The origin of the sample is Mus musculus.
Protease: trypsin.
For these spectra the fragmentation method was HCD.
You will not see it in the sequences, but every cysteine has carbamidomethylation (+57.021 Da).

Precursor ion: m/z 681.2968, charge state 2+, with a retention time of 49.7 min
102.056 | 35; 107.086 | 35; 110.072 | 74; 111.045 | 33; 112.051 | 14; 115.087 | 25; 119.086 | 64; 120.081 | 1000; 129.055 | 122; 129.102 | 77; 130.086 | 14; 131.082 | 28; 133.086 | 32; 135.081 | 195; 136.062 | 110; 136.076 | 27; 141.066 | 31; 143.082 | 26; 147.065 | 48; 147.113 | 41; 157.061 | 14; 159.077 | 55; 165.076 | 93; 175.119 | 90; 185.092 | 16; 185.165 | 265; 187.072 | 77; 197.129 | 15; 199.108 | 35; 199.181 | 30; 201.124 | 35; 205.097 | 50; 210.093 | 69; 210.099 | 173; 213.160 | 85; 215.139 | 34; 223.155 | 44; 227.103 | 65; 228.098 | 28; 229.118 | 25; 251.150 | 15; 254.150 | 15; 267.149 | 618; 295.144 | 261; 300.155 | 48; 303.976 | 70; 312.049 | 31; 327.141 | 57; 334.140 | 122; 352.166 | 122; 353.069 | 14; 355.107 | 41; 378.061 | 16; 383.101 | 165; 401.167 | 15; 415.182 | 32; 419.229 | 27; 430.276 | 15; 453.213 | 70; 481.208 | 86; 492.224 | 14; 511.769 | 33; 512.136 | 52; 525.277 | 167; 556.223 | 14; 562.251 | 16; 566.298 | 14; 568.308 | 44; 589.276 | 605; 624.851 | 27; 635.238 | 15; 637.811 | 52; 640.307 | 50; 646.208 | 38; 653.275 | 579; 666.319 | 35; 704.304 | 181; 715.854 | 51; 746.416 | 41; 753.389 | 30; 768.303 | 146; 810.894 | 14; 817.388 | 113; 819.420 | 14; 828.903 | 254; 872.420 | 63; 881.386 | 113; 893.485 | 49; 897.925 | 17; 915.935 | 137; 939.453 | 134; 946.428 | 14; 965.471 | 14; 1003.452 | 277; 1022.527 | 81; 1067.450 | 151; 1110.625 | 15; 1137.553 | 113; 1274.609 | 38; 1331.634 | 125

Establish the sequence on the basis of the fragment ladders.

The precursor, m/z 681.2968 with charge state 2+, has neutral mass 1360.579 Da.

Here is the y series, read from the C-terminus and starting from water plus a proton (19.018):
y1 175.119: +156.101 = R
y? 556.223: +381.104 = a gap that this step does not resolve
y? 653.275: +97.052 = P
y? 768.303: +115.028 = D
y? 881.386: +113.083 = L/I
y? 1067.450: +186.064 = maybe W, or A + D, or E + G; order not shown
Last y -> MH+ (whole peptide): 294.14 = possibly F + F

Start at 1.007 (a proton) and follow the b series from the N-terminus:
b2 295.144: +294.137 = possibly F + F
b3 352.166: +57.022 = G
b4 481.208: +129.042 = E

Together the steps give [294.137 Da]GELDP[381.104 Da]R, with each open stretch written as its mass. L is written for L/I.

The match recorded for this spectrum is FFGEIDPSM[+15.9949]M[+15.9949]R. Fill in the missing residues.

Gap 294.137 -> FF (294.137)
Gap 381.104 -> SM[+15.9949]M[+15.9949] (381.103)
Calculated mass 1360.579 Da; observed 1360.579 Da.

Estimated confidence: 99%
Assigned peaks: 175.119: y1, 556.223: y4, 653.275: y5, 327.141: y5++, 768.303: y6, 881.386: y7, 1067.450: y9, 295.144: b2, 352.166: b3, 481.208: b4, 492.224: y4-CH4SO, 589.276: y5-CH4SO, 704.304: y6-CH4SO, 817.388: y7-CH4SO, 946.428: y8-CH4SO, 1003.452: y9-CH4SO, 267.149: a2, 453.213: a4, 300.155: int(GEI), 334.140: int(FGE), 415.182: int(GEID), 102.056: immonium E, 120.081: immonium F